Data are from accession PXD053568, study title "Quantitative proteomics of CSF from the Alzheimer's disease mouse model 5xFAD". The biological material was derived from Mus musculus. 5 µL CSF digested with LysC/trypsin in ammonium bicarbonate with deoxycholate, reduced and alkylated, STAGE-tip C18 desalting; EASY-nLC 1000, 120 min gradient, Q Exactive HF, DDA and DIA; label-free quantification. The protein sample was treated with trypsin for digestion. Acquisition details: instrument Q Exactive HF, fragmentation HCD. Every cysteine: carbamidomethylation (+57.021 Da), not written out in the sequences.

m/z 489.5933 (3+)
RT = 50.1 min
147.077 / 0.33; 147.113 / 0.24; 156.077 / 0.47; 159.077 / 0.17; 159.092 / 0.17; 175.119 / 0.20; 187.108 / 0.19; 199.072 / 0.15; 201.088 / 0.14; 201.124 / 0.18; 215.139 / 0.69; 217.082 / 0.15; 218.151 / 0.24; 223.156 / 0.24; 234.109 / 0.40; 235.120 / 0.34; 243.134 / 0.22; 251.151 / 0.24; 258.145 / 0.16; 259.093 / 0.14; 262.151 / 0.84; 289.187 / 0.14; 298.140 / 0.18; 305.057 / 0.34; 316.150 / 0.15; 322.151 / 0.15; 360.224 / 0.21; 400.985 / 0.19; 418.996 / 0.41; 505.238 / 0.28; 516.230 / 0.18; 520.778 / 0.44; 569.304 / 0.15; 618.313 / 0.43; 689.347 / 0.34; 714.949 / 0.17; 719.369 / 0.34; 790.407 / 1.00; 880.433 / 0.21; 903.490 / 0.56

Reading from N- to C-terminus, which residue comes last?
Arginine, written R.

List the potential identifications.
* LESPHIATLQDSR [very high]

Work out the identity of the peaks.
175.119 (y1), 262.151 (y2), 505.238 (y4), 719.369 (y6), 790.407 (y7), 903.490 (y8), 520.778 (y9 2+), 569.304 (y10 2+), 243.134 (b2), 215.139 (a2), 199.072 (int. ES-H2O), 217.082 (int. ES), 223.156 (int. HI-CO), 235.120 (int. PH), 251.151 (int. HI), 322.151 (int. SPH)

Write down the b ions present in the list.
b2.

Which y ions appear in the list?
y1, y2, y4, y6, y7, y8, y9 and y10.

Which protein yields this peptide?
Transmembrane protein 132C (Tmem132c, Q8CEF9), residues 616 to 628.